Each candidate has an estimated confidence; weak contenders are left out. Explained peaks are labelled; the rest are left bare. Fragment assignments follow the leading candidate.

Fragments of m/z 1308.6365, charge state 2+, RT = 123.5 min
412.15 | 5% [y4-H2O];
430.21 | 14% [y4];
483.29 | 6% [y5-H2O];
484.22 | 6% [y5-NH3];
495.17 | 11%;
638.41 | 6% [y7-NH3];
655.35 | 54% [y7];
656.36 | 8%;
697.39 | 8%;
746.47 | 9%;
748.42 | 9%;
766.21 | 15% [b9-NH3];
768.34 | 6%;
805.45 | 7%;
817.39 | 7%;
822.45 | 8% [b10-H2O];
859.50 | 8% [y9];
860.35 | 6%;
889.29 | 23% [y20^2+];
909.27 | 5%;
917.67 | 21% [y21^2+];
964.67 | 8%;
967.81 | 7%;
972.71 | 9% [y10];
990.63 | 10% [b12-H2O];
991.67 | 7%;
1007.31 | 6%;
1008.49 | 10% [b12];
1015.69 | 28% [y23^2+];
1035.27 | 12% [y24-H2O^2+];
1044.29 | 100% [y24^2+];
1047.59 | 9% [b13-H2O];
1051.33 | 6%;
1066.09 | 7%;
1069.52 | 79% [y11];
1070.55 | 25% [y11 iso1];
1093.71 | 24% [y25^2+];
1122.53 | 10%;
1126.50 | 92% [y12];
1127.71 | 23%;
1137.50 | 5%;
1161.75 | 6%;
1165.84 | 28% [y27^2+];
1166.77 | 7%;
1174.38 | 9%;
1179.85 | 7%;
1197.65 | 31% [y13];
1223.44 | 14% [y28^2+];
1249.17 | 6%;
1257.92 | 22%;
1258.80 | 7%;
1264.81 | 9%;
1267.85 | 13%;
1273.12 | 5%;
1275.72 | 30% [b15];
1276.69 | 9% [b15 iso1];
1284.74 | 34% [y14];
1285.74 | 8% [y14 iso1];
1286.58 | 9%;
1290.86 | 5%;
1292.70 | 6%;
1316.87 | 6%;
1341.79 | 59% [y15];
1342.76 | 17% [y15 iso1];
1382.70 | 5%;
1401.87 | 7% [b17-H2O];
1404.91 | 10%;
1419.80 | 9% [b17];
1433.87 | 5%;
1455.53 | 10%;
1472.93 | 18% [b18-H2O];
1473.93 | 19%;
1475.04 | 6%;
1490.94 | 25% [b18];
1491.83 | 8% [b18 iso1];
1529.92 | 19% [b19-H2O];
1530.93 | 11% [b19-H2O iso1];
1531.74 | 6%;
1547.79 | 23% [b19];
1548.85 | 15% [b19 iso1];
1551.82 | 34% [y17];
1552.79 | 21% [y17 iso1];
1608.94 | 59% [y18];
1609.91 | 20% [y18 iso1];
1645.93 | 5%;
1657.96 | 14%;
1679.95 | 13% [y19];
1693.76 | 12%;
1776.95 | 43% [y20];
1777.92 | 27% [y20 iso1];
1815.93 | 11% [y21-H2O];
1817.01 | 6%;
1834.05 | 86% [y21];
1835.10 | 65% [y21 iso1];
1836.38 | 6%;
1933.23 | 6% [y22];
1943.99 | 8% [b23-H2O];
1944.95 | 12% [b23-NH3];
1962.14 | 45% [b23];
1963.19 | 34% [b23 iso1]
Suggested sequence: GNDGSVGPVGPAGPIGSAGPP(ox)GFPGAP(ox)GP(ox)K (prob. 45%); else GNDGSVGPVGPAGPIGSAGPP(ox)GFP(ox)GAP(ox)GPK (prob. 20%)
Neutral mass: 2615.258 Da

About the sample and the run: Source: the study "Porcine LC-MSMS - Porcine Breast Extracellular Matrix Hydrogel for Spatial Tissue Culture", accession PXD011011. The sample is from Sus scrofa domesticus. Recorded for this sample: material: decellularized breast fatty tissue extracellular matrix. enzyme=trypsin. MS instrument: LTQ Orbitrap Elite. Fragment m/z values are accurate only to about 0.5.